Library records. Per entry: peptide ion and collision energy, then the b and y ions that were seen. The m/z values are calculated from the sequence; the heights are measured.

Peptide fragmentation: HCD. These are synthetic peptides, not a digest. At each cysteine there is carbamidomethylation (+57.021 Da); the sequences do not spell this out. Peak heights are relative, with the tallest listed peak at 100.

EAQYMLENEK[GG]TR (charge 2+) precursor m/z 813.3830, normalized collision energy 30
175.119[7] [y1]
201.087[3] [b2]
276.167[10] [y2]
329.146[41] [b3]
492.209[16] [b4]
502.262[2] [y7^2+]
518.305[13] [y3]
567.782[2] [y8^2+]
623.249[9] [b5]
647.347[11] [y4]
649.314[6] [y9^2+]
713.343[3] [y10^2+]
736.333[5] [b6]
748.862[2] [y11^2+]
761.390[44] [y5]
865.376[1] [b7]
890.433[81] [y6]
979.419[1] [b8]
1003.517[100] [y7]
1134.557[77] [y8]
1297.620[53] [y9]
1425.679[3] [y10]

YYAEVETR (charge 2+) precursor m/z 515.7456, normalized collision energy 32
175.119[3] [y1]
276.167[13] [y2]
327.134[13] [b2]
398.171[3] [b3]
405.209[5] [y3]
504.278[17] [y4]
633.320[21] [y5]
704.357[100] [y6]
867.421[23] [y7]

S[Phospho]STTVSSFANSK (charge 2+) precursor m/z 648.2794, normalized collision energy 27
147.113[3] [y1]
234.145[6] [y2]
255.038[4] [b2]
348.188[8] [y3]
356.085[5] [b3]
419.225[8] [y4]
457.133[3] [b4]
521.264[1] [y10^2+]
556.201[1] [b5]
566.293[10] [y5]
653.325[17] [y6]
740.357[100] [y7]
839.426[37] [y8]
940.473[32] [y9]
1041.521[4] [y10]

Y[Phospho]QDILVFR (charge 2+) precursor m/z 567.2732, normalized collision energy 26
175.119[14] [y1]
322.187[52] [y2]
372.096[50] [b2]
421.256[45] [y3]
487.122[24] [b3]
534.340[68] [y4]
600.207[8] [b4]
647.424[25] [y5]
713.291[4] [b5]
762.451[100] [y6]
812.359[3] [b6]

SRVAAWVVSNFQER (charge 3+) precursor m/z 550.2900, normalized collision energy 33
175.119[14] [y1]
290.148[1] [y4^2+]
304.162[6] [y2]
336.185[10] [b6^2+]
385.719[6] [b7^2+]
414.246[3] [b4]
432.220[13] [y3]
435.253[1] [b8^2+]
440.220[1] [y7^2+]
478.769[1] [b9^2+]
485.283[26] [b5]
579.289[23] [y4]
609.325[1] [b11^2+]
671.362[96] [b6]
673.354[3] [b12^2+]
693.331[31] [y5]
770.431[79] [b7]
780.363[100] [y6]
869.499[9] [b8]
879.432[53] [y7]
956.531[2] [b9]
978.500[5] [y8]
1070.574[1] [b10]

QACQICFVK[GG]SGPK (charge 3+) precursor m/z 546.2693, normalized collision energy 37
147.113[14] [y1]
200.103[8] [b2]
244.166[24] [y2]
301.187[37] [y3]
315.682[2] [y5^2+]
360.134[26] [b3]
365.216[2] [y6^2+]
388.219[82] [y4]
488.192[18] [b4]
518.766[5] [y8^2+]
601.276[8] [b5]
630.357[100] [y5]
639.337[2] [y10^2+]
719.352[6] [y11^2+]
729.425[61] [y6]
876.494[58] [y7]
1036.524[31] [y8]
1149.609[8] [y9]

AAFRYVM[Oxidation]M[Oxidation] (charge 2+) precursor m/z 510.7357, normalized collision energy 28
143.081[25] [b2]
166.053[91] [y1]
290.150[3] [b3]
313.089[89] [y2]
354.695[7] [b6^2+]
412.157[9] [y3]
428.213[24] [b7^2+]
439.699[21] [y6^2+]
446.251[15] [b4]
475.217[17] [y7^2+]
575.220[7] [y4]
609.314[16] [b5]
708.383[96] [b6]
731.321[20] [y5]
855.418[100] [b7]
878.390[56] [y6]
949.427[7] [y7]

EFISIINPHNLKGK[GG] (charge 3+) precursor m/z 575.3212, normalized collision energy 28
261.156[3] [y1]
277.118[18] [b2]
318.177[6] [y2]
390.202[1] [b3]
405.733[13] [y6^2+]
446.272[4] [y3]
454.259[25] [y7^2+]
511.281[15] [y8^2+]
559.356[1] [y4]
567.823[41] [y9^2+]
624.365[24] [y10^2+]
667.881[100] [y11^2+]
673.399[7] [y5]
724.423[31] [y12^2+]
810.458[5] [y6]
907.511[26] [y7]
1021.554[5] [y8]
1134.638[2] [y9]

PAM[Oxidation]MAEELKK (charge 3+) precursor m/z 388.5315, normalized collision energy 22
147.113[27] [y1]
169.097[23] [b2]
194.650[27] [y3^2+]
259.171[23] [y4^2+]
275.208[27] [y2]
316.133[86] [b3]
323.692[14] [y5^2+]
388.292[64] [y3]
424.731[14] [y7^2+]
447.173[100] [b4]
498.249[55] [y8^2+]
517.334[91] [y4]
518.210[55] [b5]
533.767[100] [y9^2+]
646.377[86] [y5]
647.253[27] [b6]
717.414[27] [y6]
776.295[14] [b7]
848.455[14] [y7]

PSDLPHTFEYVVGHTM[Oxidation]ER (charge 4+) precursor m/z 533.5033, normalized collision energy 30
175.119[64] [y1]
185.092[22] [b2]
300.119[22] [b3]
304.162[8] [y2]
324.161[67] [b6^2+]
345.155[42] [y5^2+]
373.666[22] [y6^2+]
374.685[28] [b7^2+]
413.203[22] [b4]
423.200[28] [y7^2+]
451.197[11] [y3]
472.735[8] [y8^2+]
510.256[36] [b5]
512.740[44] [b9^2+]
541.252[28] [y13^3+]
552.245[69] [y4]
554.266[22] [y9^2+]
573.603[78] [y14^3+]
594.272[42] [b10^2+]
611.298[11] [y15^3+]
618.788[28] [y10^2+]
643.806[11] [b11^2+]
649.640[6] [y16^3+]
678.651[81] [y17^3+]
689.304[31] [y5]
692.322[42] [y11^2+]
742.846[50] [y12^2+]
746.325[100] [y6]
811.375[19] [y13^2+]
845.393[61] [y7]
859.901[42] [y14^2+]
944.462[11] [y8]
1187.537[8] [b10]

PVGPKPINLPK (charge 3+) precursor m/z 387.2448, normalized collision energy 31
147.113[25] [y1]
197.128[21] [b2]
240.152[3] [b5^2+]
244.166[100] [y2]
254.150[19] [b3]
288.679[6] [b6^2+]
341.218[27] [y6^2+]
345.221[1] [b7^2+]
351.203[5] [b4]
357.250[11] [y3]
402.242[7] [b8^2+]
405.266[3] [y7^2+]
453.792[8] [y8^2+]
458.784[2] [b9^2+]
471.293[20] [y4]
479.298[12] [b5]
482.303[61] [y9^2+]
531.837[39] [y10^2+]
584.377[18] [y5]
681.429[84] [y6]
803.477[17] [b8]
809.524[9] [y7]
916.561[3] [b9]
963.599[1] [y9]